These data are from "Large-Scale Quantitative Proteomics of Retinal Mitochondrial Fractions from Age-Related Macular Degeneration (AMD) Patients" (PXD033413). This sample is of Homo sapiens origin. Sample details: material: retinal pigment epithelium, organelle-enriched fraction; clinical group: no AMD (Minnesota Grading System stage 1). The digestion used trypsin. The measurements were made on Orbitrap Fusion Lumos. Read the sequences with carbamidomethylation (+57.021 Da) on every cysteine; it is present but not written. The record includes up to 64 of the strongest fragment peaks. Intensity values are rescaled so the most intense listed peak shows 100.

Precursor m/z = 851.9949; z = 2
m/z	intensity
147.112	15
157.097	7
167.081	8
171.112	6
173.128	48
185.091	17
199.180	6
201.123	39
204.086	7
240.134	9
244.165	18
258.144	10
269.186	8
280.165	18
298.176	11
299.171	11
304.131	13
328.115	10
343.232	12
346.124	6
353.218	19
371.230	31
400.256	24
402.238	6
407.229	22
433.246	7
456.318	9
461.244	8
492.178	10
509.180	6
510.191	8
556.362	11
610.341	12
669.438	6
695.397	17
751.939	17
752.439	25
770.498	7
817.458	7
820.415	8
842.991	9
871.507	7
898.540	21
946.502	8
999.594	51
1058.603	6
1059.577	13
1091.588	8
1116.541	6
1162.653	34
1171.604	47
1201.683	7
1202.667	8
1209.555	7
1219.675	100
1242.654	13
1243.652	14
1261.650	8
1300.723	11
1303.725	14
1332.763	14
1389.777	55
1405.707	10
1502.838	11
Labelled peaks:
mz,ion
147.11,y1
157.10,int(GV)
171.11,int(IG)
173.13,a2
201.12,b2
343.23,a4
353.22,b4-H2O
371.23,b4
400.26,y4
556.36,y5
610.34,y11(2+)
669.44,y6
695.40,y13(2+)
751.94,y14(2+)
752.44,y14(2+) M+1
770.50,y7
842.99,prec-H2O(2+)
898.54,y8
999.59,y9
1162.65,y10
1201.68,y11-H2O
1202.67,y11-NH3
1219.68,y11
1303.73,b12
1332.76,y12
1389.78,y13
Peptide: SLIGLGYTQTLRPGVK
Certainty: 99%
Molecular formula: C77H131N21O22
Precursor mass error: -1.5 ppm
Bonds covered: 12 of 15
From protein: Non-selective voltage-gated ion channel VDAC3 (VDAC3, Q9Y277)
Order not fixed by the main ion series: S1-L2, P13-V15